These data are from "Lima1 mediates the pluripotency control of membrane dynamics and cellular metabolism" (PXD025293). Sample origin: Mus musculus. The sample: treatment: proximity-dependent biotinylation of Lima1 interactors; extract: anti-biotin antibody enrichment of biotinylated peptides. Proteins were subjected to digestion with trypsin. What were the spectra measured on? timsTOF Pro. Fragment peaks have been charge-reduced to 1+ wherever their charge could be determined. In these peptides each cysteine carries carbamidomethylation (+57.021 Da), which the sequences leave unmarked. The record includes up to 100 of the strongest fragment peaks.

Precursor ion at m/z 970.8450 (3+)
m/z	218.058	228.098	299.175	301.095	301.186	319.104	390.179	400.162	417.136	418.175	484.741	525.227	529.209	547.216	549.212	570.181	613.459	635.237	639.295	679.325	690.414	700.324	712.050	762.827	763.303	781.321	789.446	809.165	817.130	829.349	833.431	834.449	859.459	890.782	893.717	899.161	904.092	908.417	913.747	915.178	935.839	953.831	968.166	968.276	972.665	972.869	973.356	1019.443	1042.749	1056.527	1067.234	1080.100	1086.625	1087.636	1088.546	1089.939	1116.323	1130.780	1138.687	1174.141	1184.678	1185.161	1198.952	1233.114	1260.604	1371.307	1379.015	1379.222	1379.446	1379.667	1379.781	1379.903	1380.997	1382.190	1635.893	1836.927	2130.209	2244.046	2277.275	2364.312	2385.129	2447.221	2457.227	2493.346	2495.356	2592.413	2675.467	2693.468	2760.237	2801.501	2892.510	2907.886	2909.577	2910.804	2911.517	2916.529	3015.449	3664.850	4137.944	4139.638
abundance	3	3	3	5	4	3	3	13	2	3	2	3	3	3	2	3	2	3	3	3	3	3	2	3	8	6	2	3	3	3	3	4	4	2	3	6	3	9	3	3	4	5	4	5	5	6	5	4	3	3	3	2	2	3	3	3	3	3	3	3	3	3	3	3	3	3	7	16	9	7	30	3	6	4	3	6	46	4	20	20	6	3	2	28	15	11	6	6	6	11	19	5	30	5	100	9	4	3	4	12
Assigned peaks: 301.186 y3 +PGK | 690.414 y6 +LYL | 1086.625 y9 +PWL | 2130.209 y19 | 2277.275 y20 +F | 2364.312 y21 +S | 2493.346 y22 +E | 2592.413 y23 +V | 2693.468 y24 +T | 218.058 b2 +GC | 319.104 b3 +T | 418.175 b4 +V | 547.216 b5 +E | 781.321 b7 +SF | 1174.141 y21-NH3(2+) | 2675.467 y24-H2O | 301.095 b3-H2O | 400.162 b4-H2O | 529.209 b5-H2O | 763.303 b7-H2O | 390.179 a4 | 1087.636 y9+i
Interpretation: GCTVESFPLVIAGEHNIPWLLYLPGK
Match confidence: 0.90
Other possibilities: none found
PTMs: only the fixed ones | Monoisotopic mass: 2909.5150 Da | Matched intensity: 29% | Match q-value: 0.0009 | Source protein: Gamma-glutamylaminecyclotransferase (Ggact, Q923B0) | Protein positions: 34-59 | Species: Mus musculus | Neutral mass: 2909.513 Da